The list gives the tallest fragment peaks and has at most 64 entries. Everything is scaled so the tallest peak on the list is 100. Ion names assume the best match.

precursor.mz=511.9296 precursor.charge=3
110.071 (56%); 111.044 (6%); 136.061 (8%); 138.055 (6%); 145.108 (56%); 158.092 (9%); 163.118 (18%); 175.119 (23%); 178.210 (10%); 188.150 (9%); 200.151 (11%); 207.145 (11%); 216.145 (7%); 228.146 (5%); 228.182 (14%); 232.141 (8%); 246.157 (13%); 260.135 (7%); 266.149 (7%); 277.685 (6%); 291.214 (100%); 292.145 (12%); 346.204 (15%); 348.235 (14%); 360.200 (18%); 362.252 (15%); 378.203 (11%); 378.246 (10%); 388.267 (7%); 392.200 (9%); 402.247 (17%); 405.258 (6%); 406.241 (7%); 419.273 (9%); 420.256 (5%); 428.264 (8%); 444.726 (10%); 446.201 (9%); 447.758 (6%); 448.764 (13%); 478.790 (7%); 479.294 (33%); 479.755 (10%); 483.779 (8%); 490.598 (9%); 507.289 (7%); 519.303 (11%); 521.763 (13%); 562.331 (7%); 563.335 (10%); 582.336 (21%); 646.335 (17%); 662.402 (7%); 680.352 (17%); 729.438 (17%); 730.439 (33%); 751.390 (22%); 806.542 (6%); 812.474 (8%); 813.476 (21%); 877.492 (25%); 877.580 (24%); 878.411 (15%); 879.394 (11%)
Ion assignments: imm. H at 110.071 | cleaved tag at 145.108 | y1 at 291.214 | b1 at 292.145 | b6^2+ at 392.200 | y2-17 at 402.247 | y2 at 419.273 | b3-64 at 428.264 | y6^2+ at 444.726 | prec-64^3+ at 490.598 | y8^2+ at 521.763 | b5-64 at 582.336 | b5 at 646.335 | y4 at 680.352 | y5 at 751.390
Possible peptides:
1. (+144.10)-M(+15.99)VTPGHAC(+57.02)TQK(+144.10) (prob. 98%)
Formula: C58[13C]6H108N18[15N]2O19S2
Theoretical neutral mass: 1532.7683 Da
Precursor mass error: -0.9 ppm
Explained intensity: 40%
Backbone bonds with an ion: 7 of 10
Neutral mass: 1532.767 Da

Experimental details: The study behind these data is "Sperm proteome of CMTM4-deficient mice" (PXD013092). The sample was taken from Mus musculus. Protease: trypsin. Instrument: Q Exactive.